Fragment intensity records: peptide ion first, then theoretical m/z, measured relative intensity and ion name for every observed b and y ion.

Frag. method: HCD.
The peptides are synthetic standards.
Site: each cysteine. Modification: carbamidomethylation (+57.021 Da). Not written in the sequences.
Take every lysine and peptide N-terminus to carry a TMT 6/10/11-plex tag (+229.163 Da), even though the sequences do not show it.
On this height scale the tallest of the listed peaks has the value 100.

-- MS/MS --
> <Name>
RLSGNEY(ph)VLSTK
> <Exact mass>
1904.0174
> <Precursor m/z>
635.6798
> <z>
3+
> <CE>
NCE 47
193.639 : 9 "b_1 2+"; 293.697 : 4 "b_3 2+"; 322.208 : 7 "b_4 2+"; 376.276 : 55 "y_1"; 379.230 : 29 "b_5 2+"; 386.271 : 14 "b_1"; 443.751 : 100 "b_6 2+"; 477.323 : 32 "y_2"; 499.355 : 2 "b_2"; 564.355 : 68 "y_3";
565.266 : 38 "b_7 2+"; 586.387 : 3 "b_3"; 643.409 : 6 "b_4"; 677.440 : 29 "y_4"; 757.452 : 12 "b_5"; 776.508 : 6 "y_5"; 886.494 : 18 "b_6"; 1129.524 : 3 "b_7"

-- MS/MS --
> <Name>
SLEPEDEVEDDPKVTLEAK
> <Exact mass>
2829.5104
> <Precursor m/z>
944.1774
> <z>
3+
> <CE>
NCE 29
317.202 : 4 "b_1"; 376.276 : 3 "y_1"; 430.286 : 4 "b_2"; 447.313 : 5 "y_2"; 559.329 : 17 "b_3"; 576.355 : 3 "y_3"; 672.437 : 100 "y_8 2+"; 689.440 : 2 "y_4"; 729.950 : 10 "y_9 2+"; 785.424 : 2 "b_5";
787.464 : 2 "y_10 2+"; 790.487 : 5 "y_5"; 889.556 : 3 "y_6"; 900.451 : 7 "b_6"; 966.041 : 4 "y_13 2+"; 971.488 : 3 "b_13 2+"; 1021.023 : 2 "b_14 2+"; 1023.554 : 1 "y_14 2+"; 1029.494 : 3 "b_7"; 1128.562 : 3 "b_8";
1136.602 : 8 "y_16 2+"; 1192.610 : 3 "b_17 2+"; 1201.123 : 1 "y_17 2+"; 1228.128 : 1 "b_18 2+"; 1343.866 : 3 "y_8"; 1372.632 : 7 "b_10"; 1487.659 : 33 "b_11"

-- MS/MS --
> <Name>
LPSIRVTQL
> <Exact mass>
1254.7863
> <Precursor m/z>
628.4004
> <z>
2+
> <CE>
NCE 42
132.102 : 4 "y_1"; 260.160 : 5 "y_2"; 343.254 : 100 "b_1"; 361.208 : 3 "y_3"; 398.766 : 16 "b_5 2+"; 440.307 : 5 "b_2"; 448.300 : 1 "b_6 2+"; 498.824 : 2 "b_7 2+"; 527.339 : 41 "b_3"; 562.853 : 4 "b_8 2+";
616.378 : 5 "y_5"; 640.423 : 14 "b_4"; 729.462 : 3 "y_6"; 816.494 : 4 "y_7"; 913.547 : 83 "y_8"